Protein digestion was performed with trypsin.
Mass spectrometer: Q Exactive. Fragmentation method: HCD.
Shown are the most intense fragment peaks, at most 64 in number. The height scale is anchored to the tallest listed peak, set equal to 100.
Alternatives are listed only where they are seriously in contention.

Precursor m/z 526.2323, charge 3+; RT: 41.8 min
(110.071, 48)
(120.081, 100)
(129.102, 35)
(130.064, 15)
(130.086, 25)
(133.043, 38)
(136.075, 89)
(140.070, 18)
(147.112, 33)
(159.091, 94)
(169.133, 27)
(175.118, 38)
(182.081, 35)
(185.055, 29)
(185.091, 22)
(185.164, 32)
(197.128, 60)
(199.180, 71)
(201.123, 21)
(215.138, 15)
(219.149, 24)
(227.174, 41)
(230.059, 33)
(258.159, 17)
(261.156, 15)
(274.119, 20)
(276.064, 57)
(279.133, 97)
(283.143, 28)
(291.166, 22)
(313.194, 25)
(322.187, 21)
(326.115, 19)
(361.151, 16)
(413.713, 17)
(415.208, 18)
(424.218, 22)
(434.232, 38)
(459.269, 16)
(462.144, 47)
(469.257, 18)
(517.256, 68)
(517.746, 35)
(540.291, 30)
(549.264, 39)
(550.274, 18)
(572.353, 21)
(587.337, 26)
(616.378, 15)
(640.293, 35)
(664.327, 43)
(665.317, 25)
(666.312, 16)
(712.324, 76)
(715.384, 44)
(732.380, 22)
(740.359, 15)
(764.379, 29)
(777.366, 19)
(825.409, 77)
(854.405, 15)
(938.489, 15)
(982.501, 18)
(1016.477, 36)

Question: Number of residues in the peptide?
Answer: Its length is 14 residues.

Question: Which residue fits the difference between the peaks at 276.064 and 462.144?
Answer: Measured gap 186.080 versus residue mass 186.079: a match to tryptophan (W).

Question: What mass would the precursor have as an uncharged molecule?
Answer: 1575.675 Da; that is (m/z − 1.00728) times 3.

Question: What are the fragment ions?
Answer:
ion	m/z
y1 +K	147.112
y3^2 +FV	197.128
y7	715.384
y10 +GDE	1016.477
b2 +C[Carbamidomethyl]D	276.064
b3 +W	462.144
y1-H2O	129.102
y1-NH3	130.086
y8-H2O^2	413.713
a1	133.043
immonium H	110.071
immonium F	120.081
immonium W	159.091

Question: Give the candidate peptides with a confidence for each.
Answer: C[Carbamidomethyl]DWVGDEGAGHFVK
Estimated confidence: near certain
Not ruled out: none

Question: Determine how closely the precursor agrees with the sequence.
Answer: The deviation from the calculated m/z of 526.2332 is -1.6 ppm.

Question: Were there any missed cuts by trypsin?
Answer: No site was missed.